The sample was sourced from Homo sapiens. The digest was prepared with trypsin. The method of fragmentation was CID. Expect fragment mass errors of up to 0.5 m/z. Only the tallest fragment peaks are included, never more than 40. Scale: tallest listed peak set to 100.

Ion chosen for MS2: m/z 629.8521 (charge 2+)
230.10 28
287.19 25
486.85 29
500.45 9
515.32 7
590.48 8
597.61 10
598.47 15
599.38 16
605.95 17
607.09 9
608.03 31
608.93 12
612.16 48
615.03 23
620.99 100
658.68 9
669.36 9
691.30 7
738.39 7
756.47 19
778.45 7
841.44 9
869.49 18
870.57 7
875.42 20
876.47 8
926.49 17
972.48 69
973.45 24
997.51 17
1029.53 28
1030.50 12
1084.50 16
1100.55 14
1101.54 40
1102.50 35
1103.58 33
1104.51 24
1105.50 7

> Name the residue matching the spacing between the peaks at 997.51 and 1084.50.
That is a gap of 86.99, so it matches serine (S) (residue mass 87.03).

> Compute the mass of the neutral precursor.
1257.690 Da, obtained as 2 × (m/z − 1.00728).

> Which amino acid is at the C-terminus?
It is arginine (R).

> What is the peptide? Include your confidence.
(+229.16)-GPPSTSLGASR - 99%

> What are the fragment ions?
590.48  y6
691.30  y7
778.45  y8
875.42  y9
972.48  y10
486.85  y10++
287.19  b1
669.36  b5
756.47  b6
869.49  b7
926.49  b8
997.51  b9
1084.50  b10
738.39  b6-H2O
841.44  a7
620.99  parent-H2O++
870.57  b7 iso1
876.47  y9 iso1
973.45  y10 iso1

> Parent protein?
Unconventional myosin-If (MYO1F, O00160), residues 983 to 993.

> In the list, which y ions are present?
y6, y7, y8, y9 and y10.

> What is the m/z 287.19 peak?
The identity of the m/z 287.19 peak is b1: the first residue (G), charge 1+.